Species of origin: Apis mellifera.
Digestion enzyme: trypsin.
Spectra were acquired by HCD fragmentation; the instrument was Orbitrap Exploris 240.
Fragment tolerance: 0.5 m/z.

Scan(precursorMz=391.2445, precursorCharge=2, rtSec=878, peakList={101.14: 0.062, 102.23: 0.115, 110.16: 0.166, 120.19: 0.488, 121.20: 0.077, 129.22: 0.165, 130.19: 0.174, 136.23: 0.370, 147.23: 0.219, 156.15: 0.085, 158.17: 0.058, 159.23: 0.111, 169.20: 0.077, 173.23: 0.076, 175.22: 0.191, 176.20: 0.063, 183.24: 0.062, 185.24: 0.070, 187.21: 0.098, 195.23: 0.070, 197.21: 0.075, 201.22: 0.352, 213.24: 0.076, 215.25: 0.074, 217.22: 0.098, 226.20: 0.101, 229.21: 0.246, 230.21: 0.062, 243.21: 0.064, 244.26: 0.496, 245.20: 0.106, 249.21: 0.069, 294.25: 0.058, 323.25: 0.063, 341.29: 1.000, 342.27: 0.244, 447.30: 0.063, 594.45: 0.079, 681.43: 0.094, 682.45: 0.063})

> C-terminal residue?
The residue is lysine (K).

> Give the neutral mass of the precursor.
The value is 780.474 Da, the product of (m/z − 1.00728) and 2.

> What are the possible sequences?
VELVPPK
Confidence: highly likely, 95%

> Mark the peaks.
129.22 = y1-H2O | 130.19 = y1-NH3 | 147.23 = y1 | 201.22 = a2 | 226.20 = y2-H2O | 229.21 = b2 | 244.26 = y2 | 323.25 = y3-H2O | 341.29 = y3 | 342.27 = b3

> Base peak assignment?
What appears at m/z 341.29 is y3, namely the last 3 residues (PPK), charge 1+.

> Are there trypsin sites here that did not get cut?
No, none.

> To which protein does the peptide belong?
ATP synthase subunit g (LOC726222, A0A7M7LTA8), residues 32 to 38; it is shared, with other genes numbering 1.